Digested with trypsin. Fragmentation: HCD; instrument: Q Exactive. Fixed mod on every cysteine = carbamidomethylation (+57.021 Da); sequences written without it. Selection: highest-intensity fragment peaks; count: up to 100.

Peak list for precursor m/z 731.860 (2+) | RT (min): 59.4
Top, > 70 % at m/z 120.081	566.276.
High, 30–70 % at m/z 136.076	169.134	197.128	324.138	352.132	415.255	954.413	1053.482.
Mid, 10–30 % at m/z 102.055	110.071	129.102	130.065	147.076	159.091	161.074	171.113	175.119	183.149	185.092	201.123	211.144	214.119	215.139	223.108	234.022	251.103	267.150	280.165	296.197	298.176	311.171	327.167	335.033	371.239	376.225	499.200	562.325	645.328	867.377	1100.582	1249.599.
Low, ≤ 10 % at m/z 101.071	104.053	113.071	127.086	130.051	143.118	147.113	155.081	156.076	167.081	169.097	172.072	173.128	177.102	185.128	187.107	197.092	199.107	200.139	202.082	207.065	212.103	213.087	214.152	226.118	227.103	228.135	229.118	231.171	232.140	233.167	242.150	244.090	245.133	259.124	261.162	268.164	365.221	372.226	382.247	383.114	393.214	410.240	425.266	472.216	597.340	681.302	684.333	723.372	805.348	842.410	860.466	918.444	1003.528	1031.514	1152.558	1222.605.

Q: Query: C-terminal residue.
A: R = arginine.

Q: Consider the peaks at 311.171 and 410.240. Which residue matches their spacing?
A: A residue mass of 99.068, that of valine (V), matches the observed gap of 99.069.

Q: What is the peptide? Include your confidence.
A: VNPVVSWDPYMR, firm

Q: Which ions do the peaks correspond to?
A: 104.053 (imm(M)); 136.076 (imm(Y)); 159.091 (imm(W)); 175.119 (y1+); 197.092 (b2-NH3+); 214.119 (b2+); 296.197 (PVV internal); 311.171 (b3+); 382.247 (a4+); 393.214 (b4-NH3+); 410.240 (b4+); 566.276 (y4+); 681.302 (y5+); 684.333 (PVVSWD internal); 867.377 (y6+); 954.413 (y7+); 1053.482 (y8+); 1152.558 (y9+); 1249.599 (y10+)

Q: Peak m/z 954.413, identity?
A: m/z 954.413 = y7+; the last 7 residues (SWDPYMR), charge 1+.

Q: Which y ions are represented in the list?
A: y1, y4, y5, y6, y7, y8, y9 and y10.